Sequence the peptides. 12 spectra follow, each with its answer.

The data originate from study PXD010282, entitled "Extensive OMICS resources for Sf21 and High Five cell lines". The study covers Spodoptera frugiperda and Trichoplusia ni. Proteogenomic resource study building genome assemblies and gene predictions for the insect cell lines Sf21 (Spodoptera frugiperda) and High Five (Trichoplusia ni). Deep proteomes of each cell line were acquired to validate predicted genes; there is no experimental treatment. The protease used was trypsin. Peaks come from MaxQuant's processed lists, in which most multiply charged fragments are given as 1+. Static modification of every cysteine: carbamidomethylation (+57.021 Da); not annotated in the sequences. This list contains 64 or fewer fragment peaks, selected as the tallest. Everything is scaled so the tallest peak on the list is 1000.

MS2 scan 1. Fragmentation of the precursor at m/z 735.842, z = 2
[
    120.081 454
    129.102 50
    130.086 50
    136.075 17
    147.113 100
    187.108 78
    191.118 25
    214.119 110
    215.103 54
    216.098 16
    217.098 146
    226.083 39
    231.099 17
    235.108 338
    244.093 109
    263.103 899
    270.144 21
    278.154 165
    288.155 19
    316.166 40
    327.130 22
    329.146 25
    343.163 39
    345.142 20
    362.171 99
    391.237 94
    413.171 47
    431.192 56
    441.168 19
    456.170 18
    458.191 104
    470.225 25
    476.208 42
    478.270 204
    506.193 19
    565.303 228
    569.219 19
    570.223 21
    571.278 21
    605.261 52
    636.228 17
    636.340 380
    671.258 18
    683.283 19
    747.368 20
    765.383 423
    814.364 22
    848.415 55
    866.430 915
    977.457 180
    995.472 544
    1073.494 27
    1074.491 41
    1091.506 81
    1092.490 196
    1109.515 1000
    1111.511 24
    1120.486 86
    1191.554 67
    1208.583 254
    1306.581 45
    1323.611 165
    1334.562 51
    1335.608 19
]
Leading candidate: FDVNETEASSLMK
Probability: 99%
Theoretical neutral mass: 1469.6708 Da; Backbone bonds with an ion: 12 of 12; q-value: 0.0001; Measured neutral mass: 1469.669 Da
Ions assigned:
* 120.081 = Imm-F
* 129.102 = y1-H2O
* 130.086 = y1-NH3
* 147.113 = y1
* 187.108 = int DV-CO
* 214.119 = int VN
* 215.103 = int DV
* 216.098 = int NE-CO
* 226.083 = int NE-H2O
* 231.099 = int ET
* 235.108 = a2
* 244.093 = int NE
* 263.103 = b2
* 270.144 = int SSL-H2O
* 278.154 = y2
* 288.155 = int SSL
* 327.130 = int NET-H2O
* 329.146 = int DVN
* 343.163 = int VNE
* 345.142 = int NET
* 362.171 = b3
* 391.237 = y3
* 458.191 = int DVNE
* 478.270 = y4
* 565.303 = y5
* 605.261 = b5
* 636.340 = y6
* 747.368 = y7-H2O
* 765.383 = y7
* 848.415 = y8-H2O
* 866.430 = y8
* 977.457 = y9-H2O
* 995.472 = y9
* 1091.506 = y10-H2O
* 1092.490 = y10-NH3
* 1109.515 = y10
* 1191.554 = y11-NH3
* 1208.583 = y11
* 1323.611 = y12

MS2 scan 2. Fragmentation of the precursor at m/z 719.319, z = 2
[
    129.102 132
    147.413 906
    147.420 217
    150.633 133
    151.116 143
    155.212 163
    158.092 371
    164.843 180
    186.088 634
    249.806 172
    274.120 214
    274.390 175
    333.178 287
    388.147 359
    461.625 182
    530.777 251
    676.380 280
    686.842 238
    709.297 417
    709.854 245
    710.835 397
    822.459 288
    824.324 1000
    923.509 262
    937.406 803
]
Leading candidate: NASDLLDSCNNSK
Probability: 90%
Theoretical neutral mass: 1436.6202 Da; Backbone bonds with an ion: 5 of 12; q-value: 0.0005; Measured neutral mass: 1436.623 Da
Ions assigned:
* 129.102 = y1-H2O
* 158.092 = a2
* 186.088 = b2
* 388.147 = b4
* 709.297 = y6
* 824.324 = y7
* 937.406 = y8

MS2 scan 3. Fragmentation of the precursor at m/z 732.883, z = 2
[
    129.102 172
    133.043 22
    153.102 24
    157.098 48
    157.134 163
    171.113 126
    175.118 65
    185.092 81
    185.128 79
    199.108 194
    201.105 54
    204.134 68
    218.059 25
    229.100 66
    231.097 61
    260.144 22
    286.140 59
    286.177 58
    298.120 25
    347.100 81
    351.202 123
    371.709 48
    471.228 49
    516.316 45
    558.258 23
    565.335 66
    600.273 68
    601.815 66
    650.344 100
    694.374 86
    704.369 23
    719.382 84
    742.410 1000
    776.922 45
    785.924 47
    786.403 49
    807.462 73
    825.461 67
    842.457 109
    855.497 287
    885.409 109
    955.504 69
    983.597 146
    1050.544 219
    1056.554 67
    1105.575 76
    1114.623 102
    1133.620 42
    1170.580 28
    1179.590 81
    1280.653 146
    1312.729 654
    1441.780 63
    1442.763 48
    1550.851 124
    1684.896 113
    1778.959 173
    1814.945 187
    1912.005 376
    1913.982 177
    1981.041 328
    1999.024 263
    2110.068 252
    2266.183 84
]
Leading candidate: AITEDQLETIFGK
Probability: 90%
Theoretical neutral mass: 1463.7508 Da; Backbone bonds with an ion: 8 of 12; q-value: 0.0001; Measured neutral mass: 1463.751 Da
Ions assigned:
* 129.102 = y1-H2O
* 157.134 = a2
* 185.128 = b2
* 204.134 = y2
* 286.177 = b3
* 351.202 = y3
* 565.335 = y5
* 694.374 = y6
* 807.462 = y7
* 1050.544 = y9
* 1179.590 = y10

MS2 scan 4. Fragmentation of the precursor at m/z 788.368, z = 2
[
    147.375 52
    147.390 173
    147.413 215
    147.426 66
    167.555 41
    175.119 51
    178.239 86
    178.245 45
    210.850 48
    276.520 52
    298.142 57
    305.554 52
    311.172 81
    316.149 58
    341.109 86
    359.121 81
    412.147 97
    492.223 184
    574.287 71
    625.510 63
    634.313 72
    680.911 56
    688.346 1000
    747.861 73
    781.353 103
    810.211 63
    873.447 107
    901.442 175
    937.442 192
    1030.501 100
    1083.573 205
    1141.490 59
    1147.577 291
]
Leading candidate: LSDTEENVPVNCAK
Probability: 90%
Theoretical neutral mass: 1574.7246 Da; Backbone bonds with an ion: 5 of 13; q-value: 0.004; Measured neutral mass: 1574.721 Da
Ions assigned:
* 298.142 = b3-H2O
* 311.172 = int NVP
* 316.149 = b3
* 492.223 = y4
* 688.346 = y6
* 901.442 = y8
* 1030.501 = y9

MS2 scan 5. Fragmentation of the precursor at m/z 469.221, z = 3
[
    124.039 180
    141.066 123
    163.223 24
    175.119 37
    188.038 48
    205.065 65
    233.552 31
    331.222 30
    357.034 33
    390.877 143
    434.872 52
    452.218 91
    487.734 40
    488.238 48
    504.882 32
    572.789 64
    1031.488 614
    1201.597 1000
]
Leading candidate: GM[Oxidation]GLGAGGAEEERR
Probability: 99%
Theoretical neutral mass: 1404.6416 Da; Backbone bonds with an ion: 7 of 13; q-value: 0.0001; Measured neutral mass: 1404.641 Da
Ions assigned:
* 141.066 = b2-CH4SO
* 175.119 = y1
* 205.065 = b2
* 331.222 = y2
* 452.218 = y8++
* 487.734 = y9++
* 488.238 = y9++ 13C
* 572.789 = y11++
* 1031.488 = y10
* 1201.597 = y12

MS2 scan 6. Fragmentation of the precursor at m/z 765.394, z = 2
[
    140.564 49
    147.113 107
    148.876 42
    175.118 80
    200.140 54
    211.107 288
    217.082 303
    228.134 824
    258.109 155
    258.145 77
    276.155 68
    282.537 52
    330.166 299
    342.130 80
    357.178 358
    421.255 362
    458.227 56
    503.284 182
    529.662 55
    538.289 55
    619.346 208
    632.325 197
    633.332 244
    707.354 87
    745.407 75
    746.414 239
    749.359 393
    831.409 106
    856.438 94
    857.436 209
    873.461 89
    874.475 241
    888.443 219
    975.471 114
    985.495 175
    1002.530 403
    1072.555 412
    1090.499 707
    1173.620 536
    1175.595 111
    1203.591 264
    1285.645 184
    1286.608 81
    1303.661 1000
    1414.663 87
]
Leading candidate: VQETAQQIENLEK
Probability: 99%
Theoretical neutral mass: 1528.7733 Da; Backbone bonds with an ion: 9 of 12; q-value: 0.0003; Measured neutral mass: 1528.773 Da
Ions assigned:
* 147.113 = y1
* 200.140 = a2
* 211.107 = b2-NH3
* 228.134 = b2
* 258.145 = y2-H2O
* 276.155 = y2
* 357.178 = b3
* 458.227 = b4
* 503.284 = y4
* 632.325 = y5
* 707.354 = y12-NH3++
* 745.407 = y6
* 856.438 = y7-NH3
* 873.461 = y7
* 1072.555 = y9
* 1173.620 = y10
* 1285.645 = y11-NH3

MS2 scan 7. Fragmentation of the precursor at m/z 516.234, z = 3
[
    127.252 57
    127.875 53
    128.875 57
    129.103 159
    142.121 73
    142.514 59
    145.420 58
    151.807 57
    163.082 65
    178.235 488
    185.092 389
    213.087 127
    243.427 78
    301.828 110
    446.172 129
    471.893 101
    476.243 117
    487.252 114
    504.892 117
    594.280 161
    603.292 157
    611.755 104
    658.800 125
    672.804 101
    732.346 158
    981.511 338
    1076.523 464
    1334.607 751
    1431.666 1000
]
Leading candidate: DPEESEKEEQQAK
Probability: 90%
Theoretical neutral mass: 1545.6795 Da; Backbone bonds with an ion: 5 of 12; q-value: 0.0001; Measured neutral mass: 1545.680 Da
Ions assigned:
* 129.103 = y1-H2O
* 185.092 = a2
* 213.087 = b2
* 594.280 = y10-H2O++
* 603.292 = y10++
* 658.800 = y11-H2O++
* 732.346 = y6
* 1076.523 = y9
* 1334.607 = y11
* 1431.666 = y12

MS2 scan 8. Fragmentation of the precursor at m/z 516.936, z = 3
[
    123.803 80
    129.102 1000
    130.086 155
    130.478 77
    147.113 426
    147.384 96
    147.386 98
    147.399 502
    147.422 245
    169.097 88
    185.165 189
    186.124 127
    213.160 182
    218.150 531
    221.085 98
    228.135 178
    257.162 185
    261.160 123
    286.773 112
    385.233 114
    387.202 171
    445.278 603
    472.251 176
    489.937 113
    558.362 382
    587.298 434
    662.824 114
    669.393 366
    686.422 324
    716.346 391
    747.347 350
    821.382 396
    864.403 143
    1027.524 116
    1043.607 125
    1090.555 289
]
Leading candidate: KLSEEEM[Oxidation]QLNIAK
Probability: 99%
Theoretical neutral mass: 1547.7865 Da; Backbone bonds with an ion: 7 of 12; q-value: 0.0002; Measured neutral mass: 1547.786 Da
Ions assigned:
* 129.102 = y1-H2O
* 130.086 = y1-NH3
* 147.113 = y1
* 218.150 = y2
* 445.278 = y4
* 558.362 = y5
* 587.298 = b5
* 669.393 = y6-NH3
* 686.422 = y6
* 716.346 = b6

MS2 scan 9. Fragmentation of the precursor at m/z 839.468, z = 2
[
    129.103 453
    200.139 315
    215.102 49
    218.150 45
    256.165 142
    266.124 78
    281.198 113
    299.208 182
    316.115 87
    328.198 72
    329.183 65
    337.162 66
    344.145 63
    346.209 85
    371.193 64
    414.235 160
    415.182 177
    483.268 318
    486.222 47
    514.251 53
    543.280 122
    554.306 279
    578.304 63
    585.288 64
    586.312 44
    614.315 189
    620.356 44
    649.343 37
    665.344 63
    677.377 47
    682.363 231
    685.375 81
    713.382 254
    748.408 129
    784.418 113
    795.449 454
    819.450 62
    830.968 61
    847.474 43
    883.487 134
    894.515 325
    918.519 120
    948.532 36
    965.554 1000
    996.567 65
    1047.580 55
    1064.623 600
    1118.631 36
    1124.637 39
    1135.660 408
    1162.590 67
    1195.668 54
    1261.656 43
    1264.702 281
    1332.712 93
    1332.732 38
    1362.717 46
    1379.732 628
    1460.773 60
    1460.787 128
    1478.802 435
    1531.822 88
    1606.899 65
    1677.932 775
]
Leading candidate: AKVDEAVAVLQAHQAK
Probability: 99%
Theoretical neutral mass: 1676.9210 Da; Backbone bonds with an ion: 15 of 15; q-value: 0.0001; Measured neutral mass: 1676.921 Da
Ions assigned:
* 129.103 = y1-H2O
* 200.139 = b2
* 215.102 = int VD
* 218.150 = y2
* 266.124 = int HQ
* 281.198 = b3-H2O
* 299.208 = b3
* 316.115 = int DEA
* 328.198 = y3-H2O
* 329.183 = y3-NH3
* 337.162 = int QAH
* 344.145 = int VDE
* 346.209 = y3
* 371.193 = int EAVA
* 414.235 = b4
* 415.182 = int VDEA
* 483.268 = y4
* 543.280 = b5
* 554.306 = y5
* 614.315 = b6
* 665.344 = y6-NH3
* 682.363 = y6
* 713.382 = b7
* 784.418 = b8
* 795.449 = y7
* 883.487 = b9
* 894.515 = y8
* 948.532 = y9-NH3
* 965.554 = y9
* 996.567 = b10
* 1064.623 = y10
* 1118.631 = y11-NH3
* 1124.637 = b11
* 1135.660 = y11
* 1195.668 = b12
* 1264.702 = y12
* 1332.732 = b13
* 1379.732 = y13
* 1460.787 = b14
* 1478.802 = y14
* 1531.822 = b15
* 1606.899 = y15
* 1677.932 = prec

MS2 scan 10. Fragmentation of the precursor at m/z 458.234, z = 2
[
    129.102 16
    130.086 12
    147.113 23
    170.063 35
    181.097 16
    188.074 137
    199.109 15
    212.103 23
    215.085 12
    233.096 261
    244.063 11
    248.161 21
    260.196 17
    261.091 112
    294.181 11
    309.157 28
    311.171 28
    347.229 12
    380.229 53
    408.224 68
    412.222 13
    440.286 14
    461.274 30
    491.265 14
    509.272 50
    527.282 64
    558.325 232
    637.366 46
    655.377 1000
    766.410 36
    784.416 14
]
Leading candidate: MEPPNVTK
Probability: 99%
Theoretical neutral mass: 914.4532 Da; Backbone bonds with an ion: 7 of 7; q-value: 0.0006; Measured neutral mass: 914.453 Da
Ions assigned:
* 129.102 = y1-H2O
* 130.086 = y1-NH3
* 147.113 = y1
* 212.103 = int PN
* 233.096 = a2
* 248.161 = y2
* 261.091 = b2
* 309.157 = int PPN
* 311.171 = int PNV
* 347.229 = y3
* 408.224 = int PPNV
* 412.222 = int PNVT
* 461.274 = y4
* 509.272 = int PPNVT
* 558.325 = y5
* 637.366 = y6-H2O
* 655.377 = y6
* 766.410 = y7-H2O
* 784.416 = y7

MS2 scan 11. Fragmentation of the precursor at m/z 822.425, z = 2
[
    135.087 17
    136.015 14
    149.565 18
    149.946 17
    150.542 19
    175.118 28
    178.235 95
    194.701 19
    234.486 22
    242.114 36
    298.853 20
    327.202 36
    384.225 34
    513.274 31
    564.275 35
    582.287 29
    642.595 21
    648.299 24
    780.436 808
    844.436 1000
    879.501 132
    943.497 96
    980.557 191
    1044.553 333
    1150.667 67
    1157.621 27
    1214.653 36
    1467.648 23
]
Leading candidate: STGPSGLTVPQSPM[Oxidation]LR
Probability: 90%
Theoretical neutral mass: 1642.8349 Da; Backbone bonds with an ion: 6 of 15; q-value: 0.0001; Measured neutral mass: 1642.835 Da
Ions assigned:
* 175.118 = y1
* 242.114 = int GPS
* 582.287 = b7-H2O
* 780.436 = y7-CH4SO
* 844.436 = y7
* 879.501 = y8-CH4SO
* 943.497 = y8
* 1044.553 = y9
* 1157.621 = y10
* 1214.653 = y11

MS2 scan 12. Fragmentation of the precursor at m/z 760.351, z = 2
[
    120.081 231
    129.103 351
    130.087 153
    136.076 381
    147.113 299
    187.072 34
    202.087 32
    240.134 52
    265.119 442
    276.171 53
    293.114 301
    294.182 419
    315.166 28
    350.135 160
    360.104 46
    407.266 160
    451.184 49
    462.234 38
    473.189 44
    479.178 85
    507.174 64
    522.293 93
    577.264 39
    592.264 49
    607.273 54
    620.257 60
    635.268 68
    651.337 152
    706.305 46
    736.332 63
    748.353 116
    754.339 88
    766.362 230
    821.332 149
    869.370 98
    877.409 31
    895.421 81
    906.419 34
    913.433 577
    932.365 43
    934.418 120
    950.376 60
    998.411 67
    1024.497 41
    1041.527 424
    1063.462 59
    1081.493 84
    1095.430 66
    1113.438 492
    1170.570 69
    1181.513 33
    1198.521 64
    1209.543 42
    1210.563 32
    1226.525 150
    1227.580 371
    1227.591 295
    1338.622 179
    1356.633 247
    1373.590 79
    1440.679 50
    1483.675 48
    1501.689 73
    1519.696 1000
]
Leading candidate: YEGEKFDEDLFK
Probability: 99%
Theoretical neutral mass: 1518.6878 Da; Backbone bonds with an ion: 11 of 11; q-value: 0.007; Measured neutral mass: 1518.687 Da
Ions assigned:
* 120.081 = Imm-F
* 129.103 = y1-H2O
* 130.087 = y1-NH3
* 136.076 = Imm-Y
* 147.113 = y1
* 187.072 = int EG
* 265.119 = a2
* 276.171 = y2-H2O
* 293.114 = b2
* 294.182 = y2
* 315.166 = int GEK
* 350.135 = b3
* 360.104 = int DED
* 407.266 = y3
* 451.184 = a4
* 462.234 = int GEKF
* 473.189 = int DEDL
* 479.178 = b4
* 507.174 = int FDED
* 522.293 = y4
* 607.273 = b5
* 651.337 = y5
* 736.332 = b6-H2O
* 748.353 = y6-H2O
* 754.339 = b6
* 766.362 = y6
* 869.370 = b7
* 895.421 = y7-H2O
* 913.433 = y7
* 998.411 = b8
* 1024.497 = y8-NH3
* 1041.527 = y8
* 1095.430 = b9-H2O
* 1113.438 = b9
* 1170.570 = y9
* 1198.521 = a10
* 1210.563 = y10-NH3
* 1226.525 = b10
* 1227.591 = y10
* 1338.622 = y11-H2O
* 1356.633 = y11
* 1373.590 = b11
* 1519.696 = prec